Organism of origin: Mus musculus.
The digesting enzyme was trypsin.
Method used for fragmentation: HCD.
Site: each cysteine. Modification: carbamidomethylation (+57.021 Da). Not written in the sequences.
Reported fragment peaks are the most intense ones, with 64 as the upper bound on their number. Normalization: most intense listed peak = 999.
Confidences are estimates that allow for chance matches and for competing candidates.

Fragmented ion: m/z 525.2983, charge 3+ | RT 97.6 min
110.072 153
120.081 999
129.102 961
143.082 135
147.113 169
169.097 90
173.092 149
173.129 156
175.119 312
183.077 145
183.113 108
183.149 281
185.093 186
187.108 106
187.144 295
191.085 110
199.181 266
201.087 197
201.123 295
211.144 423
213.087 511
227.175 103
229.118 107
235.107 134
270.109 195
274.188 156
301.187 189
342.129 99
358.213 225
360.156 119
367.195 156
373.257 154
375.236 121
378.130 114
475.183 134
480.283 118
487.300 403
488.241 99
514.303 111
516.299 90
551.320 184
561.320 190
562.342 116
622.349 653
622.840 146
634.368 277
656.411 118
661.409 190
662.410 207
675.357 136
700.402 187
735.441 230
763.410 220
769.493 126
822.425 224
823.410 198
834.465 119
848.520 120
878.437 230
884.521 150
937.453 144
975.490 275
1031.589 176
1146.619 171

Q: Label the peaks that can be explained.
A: {"immonium F": 120.081, "y1": 175.119, "y2": 274.188, "int PDE": 342.129, "int PLF": 358.213, "int FPD": 360.156, "y3": 373.257, "y4": 487.300, "y5": 634.368, "y6": 763.410, "y7": 878.437, "y8": 975.490}

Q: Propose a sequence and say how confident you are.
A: LKPLFPDEFNVVR [very strong, 99%]
Looks chimeric with: ISMPDFDLNLKGPK (3+, m/z 525.61): y1 147.113, b2 201.123, y3 301.187, y6 656.411, y7 769.493, y8 884.521, y9 1031.589, y10 1146.619